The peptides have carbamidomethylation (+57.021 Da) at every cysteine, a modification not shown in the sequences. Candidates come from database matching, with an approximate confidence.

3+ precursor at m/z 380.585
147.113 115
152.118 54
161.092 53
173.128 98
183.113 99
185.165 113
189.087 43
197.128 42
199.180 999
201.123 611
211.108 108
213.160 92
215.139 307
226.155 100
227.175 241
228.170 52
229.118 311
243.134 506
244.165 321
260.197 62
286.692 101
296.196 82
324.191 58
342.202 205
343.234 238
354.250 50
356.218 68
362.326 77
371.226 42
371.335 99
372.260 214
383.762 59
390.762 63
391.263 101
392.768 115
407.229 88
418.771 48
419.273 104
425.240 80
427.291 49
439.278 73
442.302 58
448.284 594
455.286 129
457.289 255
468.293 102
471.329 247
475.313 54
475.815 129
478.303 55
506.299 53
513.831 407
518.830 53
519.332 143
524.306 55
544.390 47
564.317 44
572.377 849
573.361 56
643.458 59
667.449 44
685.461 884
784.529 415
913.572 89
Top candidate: LLEVLTVKPK
Posterior probability: 0.99
PTMs: none; Formula: C54H98N12O14; Calculated mass: 1138.7325 Da; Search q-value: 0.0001; Order not shown by the fragments: none
Annotation:
- y1, 147.113
- int TV-CO, 173.128
- int TV-H2O, 183.113
- int VL-CO, 185.165
- int LT-H2O, 197.128
- a2, 199.180
- int TV, 201.123
- int EV-H2O, 211.108
- int VL, 213.160
- int LT, 215.139
- y2-H2O, 226.155
- b2, 227.175
- int VK, 228.170
- int EV, 229.118
- int LE, 243.134
- y2, 244.165
- y5 2+, 286.692
- int LEV-H2O, 324.191
- int LEV, 342.202
- y6 2+, 343.234
- y3-H2O, 354.250
- b3, 356.218
- y3, 372.260
- y7-H2O 2+, 383.762
- y7 2+, 392.768
- a4, 427.291
- int LTVK, 442.302
- y8-H2O 2+, 448.284
- b4, 455.286
- y8 2+, 457.289
- y4, 471.329
- y9 2+, 513.831
- y5, 572.377
- y6-H2O, 667.449
- y6, 685.461
- y7, 784.529
- y8, 913.572

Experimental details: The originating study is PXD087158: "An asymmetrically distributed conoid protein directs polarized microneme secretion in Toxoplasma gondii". The sample was taken from Toxoplasma gondii ME49. Sample details: extract: streptavidin enrichment of biotinylated proteins, in-gel tryptic digest. The protease used was trypsin.